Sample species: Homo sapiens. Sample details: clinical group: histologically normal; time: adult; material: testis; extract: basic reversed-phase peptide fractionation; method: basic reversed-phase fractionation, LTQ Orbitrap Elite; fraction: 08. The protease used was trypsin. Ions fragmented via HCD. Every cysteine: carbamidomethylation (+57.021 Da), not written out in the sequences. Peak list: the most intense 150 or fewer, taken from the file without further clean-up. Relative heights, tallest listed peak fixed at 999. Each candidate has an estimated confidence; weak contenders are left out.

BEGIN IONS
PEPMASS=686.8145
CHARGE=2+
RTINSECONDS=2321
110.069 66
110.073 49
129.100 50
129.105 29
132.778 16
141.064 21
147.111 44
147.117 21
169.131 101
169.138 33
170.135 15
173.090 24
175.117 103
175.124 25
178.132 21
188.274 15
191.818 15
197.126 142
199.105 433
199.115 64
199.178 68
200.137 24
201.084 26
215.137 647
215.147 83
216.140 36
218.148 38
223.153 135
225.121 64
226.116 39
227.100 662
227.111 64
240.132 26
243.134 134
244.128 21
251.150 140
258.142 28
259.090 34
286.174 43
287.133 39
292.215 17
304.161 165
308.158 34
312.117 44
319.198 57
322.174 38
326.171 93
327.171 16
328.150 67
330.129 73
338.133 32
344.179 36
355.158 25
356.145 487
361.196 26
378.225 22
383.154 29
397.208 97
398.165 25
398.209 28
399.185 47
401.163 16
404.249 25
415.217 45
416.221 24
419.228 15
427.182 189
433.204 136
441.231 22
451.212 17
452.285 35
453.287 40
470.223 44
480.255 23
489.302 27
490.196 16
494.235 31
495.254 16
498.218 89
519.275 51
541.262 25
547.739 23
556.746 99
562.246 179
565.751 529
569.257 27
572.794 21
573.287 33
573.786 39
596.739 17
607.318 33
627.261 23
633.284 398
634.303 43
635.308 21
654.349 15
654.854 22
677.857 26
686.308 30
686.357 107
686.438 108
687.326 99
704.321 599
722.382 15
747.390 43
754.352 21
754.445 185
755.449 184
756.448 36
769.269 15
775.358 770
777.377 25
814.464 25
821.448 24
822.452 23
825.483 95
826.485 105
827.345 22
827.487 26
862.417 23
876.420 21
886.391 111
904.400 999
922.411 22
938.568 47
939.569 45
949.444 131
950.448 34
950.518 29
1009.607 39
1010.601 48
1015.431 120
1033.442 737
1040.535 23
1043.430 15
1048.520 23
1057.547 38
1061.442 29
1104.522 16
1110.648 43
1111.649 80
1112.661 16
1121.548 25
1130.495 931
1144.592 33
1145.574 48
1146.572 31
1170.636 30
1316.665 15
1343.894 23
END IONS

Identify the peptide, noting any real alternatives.
ELPEEAAAEEER
Certainty: 99%

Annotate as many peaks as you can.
{"175.117": "y1", "215.137": "a2", "216.140": "a2 13C", "225.121": "b2-H2O", "227.100": "int PE", "243.134": "b2", "259.090": "int EE", "287.133": "y2-NH3", "304.161": "y2", "312.117": "int EEA-H2O", "322.174": "b3-H2O", "330.129": "int EEA", "338.133": "int PEE-H2O", "356.145": "int PEE", "401.163": "int EEAA", "427.182": "int PEEA", "433.204": "y3", "498.218": "int PEEAA", "556.746": "y10-H2O^2", "562.246": "y4", "565.751": "y10^2", "569.257": "int PEEAAA", "633.284": "y5", "704.321": "y6", "775.358": "y7", "886.391": "y8-H2O", "904.400": "y8", "922.411": "b9-H2O", "1015.431": "y9-H2O", "1033.442": "y9", "1130.495": "y10"}

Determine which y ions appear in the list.
y1, y2, y3, y4, y5, y6, y7, y8, y9 and y10.

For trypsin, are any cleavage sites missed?
Zero.